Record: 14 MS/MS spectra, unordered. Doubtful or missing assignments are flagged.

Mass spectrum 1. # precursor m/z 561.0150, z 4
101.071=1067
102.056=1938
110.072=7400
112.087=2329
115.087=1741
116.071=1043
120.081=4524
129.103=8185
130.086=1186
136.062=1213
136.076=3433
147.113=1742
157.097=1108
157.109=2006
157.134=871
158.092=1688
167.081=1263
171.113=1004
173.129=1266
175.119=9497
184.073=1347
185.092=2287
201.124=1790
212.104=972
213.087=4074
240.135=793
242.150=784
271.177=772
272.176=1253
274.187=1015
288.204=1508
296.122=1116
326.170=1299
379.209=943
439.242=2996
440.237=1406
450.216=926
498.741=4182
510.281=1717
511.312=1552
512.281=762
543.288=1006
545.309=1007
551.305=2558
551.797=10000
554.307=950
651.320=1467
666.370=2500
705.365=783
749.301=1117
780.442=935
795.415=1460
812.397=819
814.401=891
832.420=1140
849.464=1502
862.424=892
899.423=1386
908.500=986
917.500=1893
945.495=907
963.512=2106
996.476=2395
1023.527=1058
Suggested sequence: LQHPSAAS[Phospho]TSALPSEEHELR selected as M+1 (40%) / LQHPSAASTS[Phospho]ALPSEEHELR selected as M+1 (25%) / LQHPSAAST[Phospho]SALPSEEHELR selected as M+1 (20%) / something unlisted (15%)
Same sequence; the site is what is uncertain.
From protein: Phospholipid-binding protein (NCU02026, Q1K923)
Peak assignments for the leading candidate:
ion	m/z
Q immonium	101.071
E immonium	102.056
H immonium	110.072
R-17 immonium	112.087
y1-18	157.109
y1-17	158.092
y1	175.119
b2	242.150
y2-17	271.177
y2	288.204
b3	379.209
y7^2	450.216
y8^2	498.741
y4	554.307
b7	705.365
y6	812.397
y7	899.423
y8	996.476

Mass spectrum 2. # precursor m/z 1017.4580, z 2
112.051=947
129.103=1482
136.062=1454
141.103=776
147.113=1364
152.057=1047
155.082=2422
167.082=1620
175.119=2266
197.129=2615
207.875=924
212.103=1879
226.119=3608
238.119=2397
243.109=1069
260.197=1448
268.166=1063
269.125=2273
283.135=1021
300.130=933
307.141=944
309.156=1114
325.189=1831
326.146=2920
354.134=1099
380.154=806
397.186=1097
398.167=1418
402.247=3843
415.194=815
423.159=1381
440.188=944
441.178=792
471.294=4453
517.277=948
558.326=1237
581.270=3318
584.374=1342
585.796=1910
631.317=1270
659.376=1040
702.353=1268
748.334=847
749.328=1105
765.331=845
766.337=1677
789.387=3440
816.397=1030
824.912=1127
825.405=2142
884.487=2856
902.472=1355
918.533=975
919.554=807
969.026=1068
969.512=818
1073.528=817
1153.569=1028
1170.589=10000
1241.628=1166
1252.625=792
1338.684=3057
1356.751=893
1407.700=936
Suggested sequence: GANGASAS[Phospho]PAPGNLSANDNIR (95%)
Chemical formula: C78H129N28O34P | Theoretical neutral mass: 2032.8964 Da | Precursor mass error: +2.5 ppm | From protein: Probable ATP-citrate synthase subunit 1 (B14D6.310, Q8X097)
Peak assignments:
ion	m/z
y1	175.119
int APG	226.119
b3	243.109
int PGN	269.125
b4	300.130
y3	402.247
b6-18	440.188
b6-17	441.178
y4	517.277
y11^2	585.796
y5	631.317
y6	702.353
y7	789.387
y8	902.472
y10	1073.528
y11-17	1153.569
y11	1170.589
y12	1241.628
y13	1338.684
y14-98	1407.700

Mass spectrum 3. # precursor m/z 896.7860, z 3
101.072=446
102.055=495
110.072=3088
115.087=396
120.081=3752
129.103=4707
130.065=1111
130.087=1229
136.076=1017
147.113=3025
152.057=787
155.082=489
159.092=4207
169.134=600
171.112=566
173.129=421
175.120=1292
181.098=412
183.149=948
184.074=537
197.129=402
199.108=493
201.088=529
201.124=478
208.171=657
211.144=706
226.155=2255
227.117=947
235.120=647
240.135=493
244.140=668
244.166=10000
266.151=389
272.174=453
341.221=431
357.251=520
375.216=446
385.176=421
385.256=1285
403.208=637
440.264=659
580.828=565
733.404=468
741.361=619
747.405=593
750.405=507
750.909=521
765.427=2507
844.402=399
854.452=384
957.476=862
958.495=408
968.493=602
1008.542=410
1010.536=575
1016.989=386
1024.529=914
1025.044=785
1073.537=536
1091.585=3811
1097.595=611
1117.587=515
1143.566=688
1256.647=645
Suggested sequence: SRPVPIDGSVT[Phospho]PPAHPTADGLWIPK (90%)
Chemical formula: C119H187N32O37P | Theoretical neutral mass: 2687.3473 Da | Precursor mass error: -4.1 ppm | From protein: Trehalose-phosphatase (NCU05041, Q7RX47)
Peak assignments:
ion	m/z
H immonium	110.072
y1-18	129.103
y1-17	130.087
y1	147.113
W immonium	159.092
int PV-28	169.134
int GL	171.112
int PT-18	181.098
int PI-28	183.149
int PV	197.129
int PT	199.108
int PI	211.144
y2-18	226.155
b2-17	227.117
int HP	235.120
b2	244.140
y2	244.166
int PPA	266.151
y3	357.251
b8-17^2	403.208
b4	440.264
b7-18	747.405
y14^2	750.405
y14^2 13C	750.909
b7	765.427
b10	1008.542
b20^2	1016.989
b21-98^2	1024.529
b21^2	1073.537
b11-98	1091.585
y10	1097.595
b22-98^2	1117.587

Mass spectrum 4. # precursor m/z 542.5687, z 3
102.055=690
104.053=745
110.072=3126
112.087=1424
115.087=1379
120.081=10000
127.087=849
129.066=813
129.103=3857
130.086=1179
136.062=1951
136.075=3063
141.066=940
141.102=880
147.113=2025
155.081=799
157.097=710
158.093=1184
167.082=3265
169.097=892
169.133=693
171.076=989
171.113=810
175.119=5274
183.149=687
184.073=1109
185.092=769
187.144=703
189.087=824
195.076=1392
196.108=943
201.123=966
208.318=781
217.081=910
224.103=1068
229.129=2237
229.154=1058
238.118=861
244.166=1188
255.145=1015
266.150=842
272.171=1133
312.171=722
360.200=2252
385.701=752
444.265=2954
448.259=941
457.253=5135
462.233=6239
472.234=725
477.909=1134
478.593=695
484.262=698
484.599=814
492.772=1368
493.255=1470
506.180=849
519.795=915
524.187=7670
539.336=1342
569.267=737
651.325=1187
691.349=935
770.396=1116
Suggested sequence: AS[Phospho]PPHNSYSFPGGAR selected as M+1 (65%) / ASPPHNSY[Phospho]SFPGGAR selected as M+1 (10%) / ASPPHNS[Phospho]YSFPGGAR selected as M+1 (10%)
Same sequence; the site is what is uncertain.
From protein: TAFII28-like protein domain-containing protein (NCU07775, Q1K687)
Peak assignments for the leading candidate:
ion	m/z
H immonium	110.072
R-17 immonium	112.087
F immonium	120.081
Y immonium	136.075
b2-98	141.066
y1-17	158.093
y1	175.119
y5^2	229.129
b3-98	238.118
y4	360.200
y5	457.253
b5-98	472.234
y7	691.349

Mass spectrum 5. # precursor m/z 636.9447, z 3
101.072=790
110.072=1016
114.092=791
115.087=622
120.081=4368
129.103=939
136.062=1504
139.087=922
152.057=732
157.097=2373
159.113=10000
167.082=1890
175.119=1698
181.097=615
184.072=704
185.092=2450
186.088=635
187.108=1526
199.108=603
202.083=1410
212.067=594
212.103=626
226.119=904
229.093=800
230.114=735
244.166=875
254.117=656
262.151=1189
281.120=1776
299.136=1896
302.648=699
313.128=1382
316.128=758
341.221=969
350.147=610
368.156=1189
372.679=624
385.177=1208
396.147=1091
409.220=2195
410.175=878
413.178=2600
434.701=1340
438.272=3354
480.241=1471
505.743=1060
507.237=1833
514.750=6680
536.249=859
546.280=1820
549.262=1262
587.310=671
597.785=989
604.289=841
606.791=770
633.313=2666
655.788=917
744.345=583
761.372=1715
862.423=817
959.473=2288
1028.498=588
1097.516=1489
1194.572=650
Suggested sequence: SVPSNNPSS[Phospho]PTQSHFSR (98%)
Chemical formula: C76H118N25O31P | Theoretical neutral mass: 1907.8163 Da | Precursor mass error: -2.1 ppm | From protein: RNA binding protein Jsn1 (NCU06199, Q7SBC4)
Peak assignments:
ion	m/z
Q immonium	101.072
H immonium	110.072
F immonium	120.081
int PS-28	157.097
a2	159.113
int PS-18	167.082
y1	175.119
int PT-18	181.097
int SN-18	184.072
int PS	185.092
b2	187.108
int PT	199.108
int SN	202.083
int NP	212.103
int NN	229.093
int TQ	230.114
y2	262.151
int PSN	299.136
int SNN	316.128
y6-17^2	372.679
y3	409.220
int PSNN	413.178
y8^2	480.241
y9-98^2	514.750
y4	546.280
p-98^3	604.289
y11-98^2	606.791
y5	633.313
y11^2	655.788
y6-17	744.345
y6	761.372
y7	862.423
y8	959.473
y9-98	1028.498

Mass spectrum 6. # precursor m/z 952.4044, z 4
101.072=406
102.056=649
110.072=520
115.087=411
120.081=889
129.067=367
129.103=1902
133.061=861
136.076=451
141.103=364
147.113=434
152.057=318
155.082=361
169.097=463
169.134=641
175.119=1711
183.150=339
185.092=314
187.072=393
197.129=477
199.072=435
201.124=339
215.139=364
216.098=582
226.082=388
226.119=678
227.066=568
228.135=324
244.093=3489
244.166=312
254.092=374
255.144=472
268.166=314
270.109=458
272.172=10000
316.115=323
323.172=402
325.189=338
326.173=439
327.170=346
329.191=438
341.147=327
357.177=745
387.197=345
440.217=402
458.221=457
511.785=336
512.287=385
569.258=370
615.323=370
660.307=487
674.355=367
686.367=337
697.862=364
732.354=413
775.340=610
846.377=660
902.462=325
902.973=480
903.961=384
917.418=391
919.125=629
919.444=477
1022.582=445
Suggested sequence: DQLTETNLEQVADDSHPPETETAAS[Phospho]EAADSWDPR selected as M+1 (30%) / DQLTETNLEQVADDS[Phospho]HPPETETAASEAADSWDPR selected as M+1 (20%) / DQLTETNLEQVADDSHPPETET[Phospho]AASEAADSWDPR selected as M+1 (10%) / DQLTET[Phospho]NLEQVADDSHPPETETAASEAADSWDPR selected as M+1 (10%) / something unlisted (30%)
Same sequence; the site is what is uncertain.
Peak assignments for the leading candidate:
ion	m/z
Q immonium	101.072
E immonium	102.056
H immonium	110.072
y1	175.119
int AD	187.072
int LT-18	197.129
int LT	215.139
a2	216.098
b2-18	226.082
b2-17	227.066
int NL	228.135
b2	244.093
y2-17	255.144
y2	272.172
b3	357.177
y3	387.197
b4-18	440.217
b4	458.221
b5-18	569.258
y5	660.307
y6	775.340
y7	846.377
y8	917.418

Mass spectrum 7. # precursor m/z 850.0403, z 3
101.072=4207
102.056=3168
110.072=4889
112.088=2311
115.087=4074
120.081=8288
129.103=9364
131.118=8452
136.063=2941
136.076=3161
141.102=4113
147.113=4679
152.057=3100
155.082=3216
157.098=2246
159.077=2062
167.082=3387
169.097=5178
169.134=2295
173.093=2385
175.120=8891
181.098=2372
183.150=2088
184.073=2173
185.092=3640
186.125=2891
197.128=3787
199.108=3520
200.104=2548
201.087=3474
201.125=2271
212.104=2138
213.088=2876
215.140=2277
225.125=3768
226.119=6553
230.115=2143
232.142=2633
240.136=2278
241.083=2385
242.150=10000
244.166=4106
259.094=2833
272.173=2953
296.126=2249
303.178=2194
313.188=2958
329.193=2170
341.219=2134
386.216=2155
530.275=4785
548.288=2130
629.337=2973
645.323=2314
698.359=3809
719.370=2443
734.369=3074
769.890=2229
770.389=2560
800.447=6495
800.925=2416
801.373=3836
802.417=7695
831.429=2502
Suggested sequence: LQAEEELAQLS[Phospho]EDSKS[Phospho]VGSGPGR selected as M+1 (45%) / LQAEEELAQLSEDS[Phospho]KS[Phospho]VGSGPGR selected as M+1 (40%) / something unlisted (15%)
Same sequence; the site is what is uncertain.
From protein: Zinc finger PHD-type domain-containing protein (NCU09388, Q7SCV6)
Peak assignments for the leading candidate:
ion	m/z
Q immonium	101.072
E immonium	102.056
R-17 immonium	112.088
y1	175.120
b2-17	225.125
y2	232.142
b2	242.150
b3	313.188
y3	329.193
y4	386.216
y6	530.275
y7	629.337
y8-98	698.359

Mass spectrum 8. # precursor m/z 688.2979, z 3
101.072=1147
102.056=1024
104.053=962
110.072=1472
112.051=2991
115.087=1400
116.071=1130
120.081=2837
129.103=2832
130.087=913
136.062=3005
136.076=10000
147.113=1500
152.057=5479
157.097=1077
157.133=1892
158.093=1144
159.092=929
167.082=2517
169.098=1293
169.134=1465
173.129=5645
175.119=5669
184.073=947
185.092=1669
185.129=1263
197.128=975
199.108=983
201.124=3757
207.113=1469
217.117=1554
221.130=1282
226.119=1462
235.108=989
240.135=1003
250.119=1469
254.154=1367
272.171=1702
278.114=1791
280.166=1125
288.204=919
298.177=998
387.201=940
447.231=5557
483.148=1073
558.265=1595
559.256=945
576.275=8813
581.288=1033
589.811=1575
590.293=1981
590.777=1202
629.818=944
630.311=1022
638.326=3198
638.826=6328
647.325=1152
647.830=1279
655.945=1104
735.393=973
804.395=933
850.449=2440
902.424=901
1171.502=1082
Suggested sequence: LSYNPSLS[Phospho]SDNDIEGNTR selected as M+1 (35%) / LSYNPSLSS[Phospho]DNDIEGNTR selected as M+1 (25%) / LSYNPS[Phospho]LSSDNDIEGNTR selected as M+1 (20%) / something unlisted (20%)
Same sequence; the site is what is uncertain.
Peak assignments for the leading candidate:
ion	m/z
E immonium	102.056
Y immonium	136.076
y1-17	158.093
a2	173.129
y1	175.119
b2	201.124
int PSL-18	280.166
int PSL	298.177
y4	447.231
int LS[Phospho]SD	483.148
b5-17	558.265
y5-17	559.256
y5	576.275
y7	804.395

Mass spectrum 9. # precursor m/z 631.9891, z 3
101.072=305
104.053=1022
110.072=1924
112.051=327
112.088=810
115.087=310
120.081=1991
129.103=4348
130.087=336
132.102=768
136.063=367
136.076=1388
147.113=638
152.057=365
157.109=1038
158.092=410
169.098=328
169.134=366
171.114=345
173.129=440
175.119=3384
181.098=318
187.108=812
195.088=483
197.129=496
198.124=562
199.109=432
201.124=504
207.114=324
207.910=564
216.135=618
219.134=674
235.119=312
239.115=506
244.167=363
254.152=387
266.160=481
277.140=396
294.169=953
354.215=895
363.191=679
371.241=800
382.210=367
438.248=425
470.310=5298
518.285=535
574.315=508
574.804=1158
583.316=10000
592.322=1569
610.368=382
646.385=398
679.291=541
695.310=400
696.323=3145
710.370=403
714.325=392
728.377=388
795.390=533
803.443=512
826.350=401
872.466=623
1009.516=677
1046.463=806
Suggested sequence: KSS[Phospho]IAAGMIATHKPTTSL (70%) / KS[Phospho]SIAAGMIATHKPTTSL (5%) / KSSIAAGMIAT[Phospho]HKPTTSL (5%) / something unlisted (20%)
Same sequence; the site is what is uncertain.
From protein: Proteasome regulatory particle (rpn-7, Q7RZ97)
Peak assignments for the leading candidate:
ion	m/z
M immonium	104.053
H immonium	110.072
y1	132.102
b2-18	198.124
b2-17	199.109
y2-18	201.124
b2	216.135
y2	219.134
y5	518.285
y6	646.385
b7	695.310
b8-98	728.377
b8	826.350

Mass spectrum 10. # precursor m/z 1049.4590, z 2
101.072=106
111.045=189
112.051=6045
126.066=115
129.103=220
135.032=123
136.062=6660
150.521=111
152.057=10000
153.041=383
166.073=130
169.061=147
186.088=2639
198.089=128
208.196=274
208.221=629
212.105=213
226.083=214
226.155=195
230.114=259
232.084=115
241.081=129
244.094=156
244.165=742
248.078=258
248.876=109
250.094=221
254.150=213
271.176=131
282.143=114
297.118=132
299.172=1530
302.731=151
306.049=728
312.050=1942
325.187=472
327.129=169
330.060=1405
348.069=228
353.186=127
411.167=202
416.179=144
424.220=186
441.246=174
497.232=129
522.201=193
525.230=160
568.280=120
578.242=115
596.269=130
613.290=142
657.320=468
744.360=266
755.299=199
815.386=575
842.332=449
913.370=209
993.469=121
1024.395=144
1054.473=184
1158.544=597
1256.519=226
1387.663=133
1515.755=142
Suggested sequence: ANLADGATQSQQASSEQS[Phospho]PK (99%)
Chemical formula: C80H133N26O38P | Theoretical neutral mass: 2096.9012 Da | Precursor mass error: +1.1 ppm | From protein: Succinate dehydrogenase [ubiquinone] iron-sulfur subunit, mitochondrial (tca-10, V5IQY5)
Peak assignments:
ion	m/z
Q immonium	101.072
y1-18	129.103
b2-17	169.061
b2	186.088
int GAT-18	212.105
y2-18	226.155
int GAT	230.114
int ADG	244.094
y2	244.165
a3	271.176
b3-17	282.143
b3	299.172
b4-17	353.186
y3	411.167
y4-98	441.246
y4-17	522.201
b6-17	525.230
b7-17	596.269
b7	613.290
y6-98	657.320
y7-98	744.360
y6	755.299
y8-98	815.386
y7	842.332
y8	913.370
y9-17	1024.395
y11-98	1158.544
y11	1256.519

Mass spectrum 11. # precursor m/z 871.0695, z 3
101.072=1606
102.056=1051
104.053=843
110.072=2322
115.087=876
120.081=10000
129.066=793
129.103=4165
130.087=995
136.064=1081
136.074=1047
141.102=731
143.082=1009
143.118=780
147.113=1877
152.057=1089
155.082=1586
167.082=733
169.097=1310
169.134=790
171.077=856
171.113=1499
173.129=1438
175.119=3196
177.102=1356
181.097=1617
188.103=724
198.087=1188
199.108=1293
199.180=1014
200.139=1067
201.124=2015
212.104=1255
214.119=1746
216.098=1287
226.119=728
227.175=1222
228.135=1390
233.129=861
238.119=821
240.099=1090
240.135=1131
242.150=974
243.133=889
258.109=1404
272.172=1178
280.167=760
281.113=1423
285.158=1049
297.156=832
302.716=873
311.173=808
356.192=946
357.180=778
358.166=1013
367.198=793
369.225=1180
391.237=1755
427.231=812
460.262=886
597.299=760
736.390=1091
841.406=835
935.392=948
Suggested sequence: HSFLELQS[Phospho]APGVSELAADSEEDAK selected as M+1 (20%) / HS[Phospho]FLELQSAPGVSELAADSEEDAK selected as M+1 (10%) / something unlisted (70%)
Same sequence; the site is what is uncertain.
Peak assignments for the leading candidate:
ion	m/z
Q immonium	101.072
E immonium	102.056
H immonium	110.072
F immonium	120.081
y1-18	129.103
y1-17	130.087
y1	147.113
y2-18	200.139
y2-17	201.124
int APG	226.119
b4^2	243.133
int AAD	258.109
y9	935.392

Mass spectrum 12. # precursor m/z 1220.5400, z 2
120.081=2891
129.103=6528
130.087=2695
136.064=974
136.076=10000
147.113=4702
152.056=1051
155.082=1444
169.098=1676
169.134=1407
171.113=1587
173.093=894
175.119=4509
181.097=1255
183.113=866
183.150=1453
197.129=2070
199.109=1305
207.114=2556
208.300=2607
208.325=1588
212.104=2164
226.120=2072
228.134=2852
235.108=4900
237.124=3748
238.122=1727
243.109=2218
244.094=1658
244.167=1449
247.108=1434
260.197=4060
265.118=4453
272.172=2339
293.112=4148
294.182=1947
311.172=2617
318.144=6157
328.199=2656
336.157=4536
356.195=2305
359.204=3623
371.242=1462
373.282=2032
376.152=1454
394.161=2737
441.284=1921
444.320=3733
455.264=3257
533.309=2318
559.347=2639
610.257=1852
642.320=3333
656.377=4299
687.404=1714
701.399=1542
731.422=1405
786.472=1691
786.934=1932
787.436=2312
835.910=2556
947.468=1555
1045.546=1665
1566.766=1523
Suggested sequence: YATYELNQES[Phospho]DGSDVQDALLK selected as M+1 (95%)
Chemical formula: C101H156N25O43P | Theoretical neutral mass: 2438.0526 Da | From protein: Glutaredoxin (NCU01219, Q1K830)
Peak assignments:
ion	m/z
y1-18	129.103
y1-17	130.087
Y immonium	136.076
y1	147.113
a2	207.114
b2	235.108
y2	260.197
b3-18	318.144
b3	336.157
int LNQ	356.195
y3	373.282
int TYE-18	376.152
int TYE	394.161
y4	444.320
y5	559.347
b5-18	610.257
y6	687.404
y7	786.472
y10	1045.546

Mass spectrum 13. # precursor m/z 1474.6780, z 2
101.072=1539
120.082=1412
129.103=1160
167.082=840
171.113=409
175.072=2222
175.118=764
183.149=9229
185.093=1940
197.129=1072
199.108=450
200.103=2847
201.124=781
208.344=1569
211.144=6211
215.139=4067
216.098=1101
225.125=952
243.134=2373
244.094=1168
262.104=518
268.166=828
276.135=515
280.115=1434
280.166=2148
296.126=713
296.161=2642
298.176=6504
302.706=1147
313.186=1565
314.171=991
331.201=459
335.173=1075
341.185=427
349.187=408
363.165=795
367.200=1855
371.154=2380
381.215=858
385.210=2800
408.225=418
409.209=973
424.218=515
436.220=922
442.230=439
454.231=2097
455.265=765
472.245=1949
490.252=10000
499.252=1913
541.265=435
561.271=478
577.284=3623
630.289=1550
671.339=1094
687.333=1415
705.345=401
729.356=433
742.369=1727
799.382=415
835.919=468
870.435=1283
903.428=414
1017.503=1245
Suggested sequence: EIAQPTGDKTAAQFSVS[Phospho]PSTFQSPISSS (75%) / EIAQPTGDKTAAQFS[Phospho]VSPSTFQSPISSS (15%) / something unlisted (10%)
Same sequence; the site is what is uncertain.
From protein: 2-oxoglutarate reductase (NCU01439, Q7RWH3)
Peak assignments for the leading candidate:
ion	m/z
Q immonium	101.072
F immonium	120.082
y2-18	175.072
a2	215.139
b2-18	225.125
b2	243.134
y3-18	262.104
y3	280.115
int SPI-18	280.166
b3-18	296.161
int SPI	298.176
int IAQ	313.186
b3	314.171
int QFS	363.165
int PTGD	371.154
int SPIS	385.210
b4-18	424.218
b4	442.230
y5-18	472.245
y5	490.252
int PTGDK	499.252
int PSTFQ	561.271
y6	577.284
y7-18	687.333
y7	705.345

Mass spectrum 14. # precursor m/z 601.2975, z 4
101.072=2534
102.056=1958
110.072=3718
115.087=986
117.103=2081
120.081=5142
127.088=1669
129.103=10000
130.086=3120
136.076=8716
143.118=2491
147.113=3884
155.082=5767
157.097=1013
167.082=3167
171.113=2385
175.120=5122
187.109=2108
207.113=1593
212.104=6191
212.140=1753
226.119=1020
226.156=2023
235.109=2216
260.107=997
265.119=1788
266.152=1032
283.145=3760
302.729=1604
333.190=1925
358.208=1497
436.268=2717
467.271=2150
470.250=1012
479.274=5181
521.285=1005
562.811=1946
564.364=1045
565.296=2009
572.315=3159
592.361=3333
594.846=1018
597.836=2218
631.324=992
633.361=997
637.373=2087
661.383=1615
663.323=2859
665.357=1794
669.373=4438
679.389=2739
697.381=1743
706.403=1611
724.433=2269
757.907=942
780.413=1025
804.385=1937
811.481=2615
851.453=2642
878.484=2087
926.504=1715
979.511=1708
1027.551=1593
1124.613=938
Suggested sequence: RLS[Phospho]QVASPGVPNAQAM[Oxidation]LNHASR selected as M+2 (30%) / something unlisted (70%)
Peak assignments:
ion	m/z
Q immonium	101.072
H immonium	110.072
b2-17^2	127.088
y1	175.120
y3	333.190
b4-98	467.271
y4	470.250
y12-64^2	631.324
y12^2	663.323
y6	697.381
y7-64	780.413
b7-18	804.385
y8-64	851.453
b9-98	878.484
y9-64	979.511

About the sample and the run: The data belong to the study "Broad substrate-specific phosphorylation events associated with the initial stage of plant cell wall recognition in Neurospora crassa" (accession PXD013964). The biological source of the sample is Neurospora crassa. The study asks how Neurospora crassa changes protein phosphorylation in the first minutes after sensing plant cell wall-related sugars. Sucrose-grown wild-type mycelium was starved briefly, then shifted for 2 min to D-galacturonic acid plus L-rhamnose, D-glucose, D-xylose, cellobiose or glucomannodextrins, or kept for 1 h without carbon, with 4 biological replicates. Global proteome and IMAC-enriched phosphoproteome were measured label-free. Proteins were digested with trypsin. The peptides were measured on Q Exactive.